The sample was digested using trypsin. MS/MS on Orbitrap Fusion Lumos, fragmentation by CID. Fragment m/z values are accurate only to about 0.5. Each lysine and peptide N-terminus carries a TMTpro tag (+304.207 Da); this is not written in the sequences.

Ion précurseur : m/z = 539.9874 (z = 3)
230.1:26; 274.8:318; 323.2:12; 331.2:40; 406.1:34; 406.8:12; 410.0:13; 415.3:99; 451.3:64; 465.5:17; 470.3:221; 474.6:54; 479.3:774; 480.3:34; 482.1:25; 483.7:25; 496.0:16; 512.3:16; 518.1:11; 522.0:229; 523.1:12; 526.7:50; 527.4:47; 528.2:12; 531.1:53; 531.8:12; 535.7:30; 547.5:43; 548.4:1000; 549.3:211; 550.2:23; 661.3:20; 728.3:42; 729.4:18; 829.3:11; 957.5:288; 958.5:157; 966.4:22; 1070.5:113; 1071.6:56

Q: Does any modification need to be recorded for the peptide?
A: No reportable modification.

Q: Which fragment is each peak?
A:
451.3: y1
548.4: y2
274.8: y2 2+
661.3: y3
331.2: y3 2+
728.3: b3
829.3: b4
415.3: b4 2+
957.5: b5
479.3: b5 2+
1070.5: b6
535.7: b6 2+
406.1: b4-H2O 2+
470.3: b5-H2O 2+
526.7: b6-H2O 2+
549.3: y2 isotope
729.4: b3 isotope
958.5: b5 isotope
1071.6: b6 isotope

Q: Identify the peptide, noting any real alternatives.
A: FFETQIPK [0.99]

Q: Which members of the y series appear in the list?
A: y1, y2 and y3.

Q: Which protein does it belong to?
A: Putative RNA polymerase II subunit B1 CTD phosphatase Rpap2 (Rpap2, Q8VC34), residues 146 to 153.